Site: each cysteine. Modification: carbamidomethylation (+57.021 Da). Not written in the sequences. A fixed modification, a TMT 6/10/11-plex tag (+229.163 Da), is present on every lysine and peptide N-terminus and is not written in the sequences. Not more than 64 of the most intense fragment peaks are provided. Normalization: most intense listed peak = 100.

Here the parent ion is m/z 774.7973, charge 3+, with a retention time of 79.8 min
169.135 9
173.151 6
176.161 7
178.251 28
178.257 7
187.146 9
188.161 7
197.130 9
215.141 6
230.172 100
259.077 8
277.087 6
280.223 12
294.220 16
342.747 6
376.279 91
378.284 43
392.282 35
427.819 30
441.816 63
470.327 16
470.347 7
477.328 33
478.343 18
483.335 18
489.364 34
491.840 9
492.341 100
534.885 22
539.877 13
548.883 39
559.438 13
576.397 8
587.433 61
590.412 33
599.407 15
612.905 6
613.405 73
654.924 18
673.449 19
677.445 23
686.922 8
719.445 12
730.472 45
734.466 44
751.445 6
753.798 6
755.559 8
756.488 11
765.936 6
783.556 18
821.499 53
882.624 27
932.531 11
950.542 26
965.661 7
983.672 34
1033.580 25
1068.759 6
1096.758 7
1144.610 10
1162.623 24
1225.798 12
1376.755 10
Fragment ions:
y1 +K	376.28
y2 +I	489.36
y3 +T	590.41
y4 +S	677.45
y5 +G	734.47
y6 +S	821.50
y7 +E	950.54
b1 +K	587.43
b1^2+	294.22
b2^2+ +P	342.75
b3 +V	783.56
b3^2+	392.28
b4 +V	882.62
b4^2+	441.82
b5 +T	983.67
b5^2+	492.34
b6 +I	1096.76
b6^2+	548.88
b7 +E	1225.80
b7^2+	613.41
b8^2+ +M(+15.99)	686.92
b9^2+ +E	751.45
y7-H2O	932.53
y8-CH4SO	1033.58
y9-CH4SO	1162.62
y11-CH4SO	1376.76
b5-H2O	965.66
b5-H2O^2+	483.34
b6-H2O^2+	539.88
a1	559.44
a3	755.56
a6	1068.76
int PV-CO	169.14
int TI-CO	187.15
int PV	197.13
int TI	215.14
int EM(+15.99)-H2O	259.08
int EM(+15.99)	277.09
whole tag	230.17
Top hit: KPVVTIEM(+15.99)ESGSTIK [secure, 99%]
Modifications: oxidation on M8 | Chemical formula: C94[13C]12H183N20[15N]3O31S | Calculated monoisotopic mass: 2321.3485 Da | Mass error: +9.3 ppm | Cleavages seen: 14 of 14 | Protein: Peptidyl-prolyl cis-trans isomerase (Dhaf_2997, B8FYU7) | Location: 10-24 | Species: Desulfitobacterium hafniense | Neutral mass: 2321.370 Da | Order taken from the database: none

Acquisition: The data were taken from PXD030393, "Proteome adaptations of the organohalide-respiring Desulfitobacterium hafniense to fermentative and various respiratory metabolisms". Species sampled: Desulfitobacterium hafniense DCB-2. Recorded for this sample: strain: DCB-2; material: cells; extract: OFF-Gel peptide fraction; fraction: 05. Enzymatic digestion was performed using trypsin. Tandem mass spectra were obtained on Orbitrap Fusion Lumos by means of HCD fragmentation.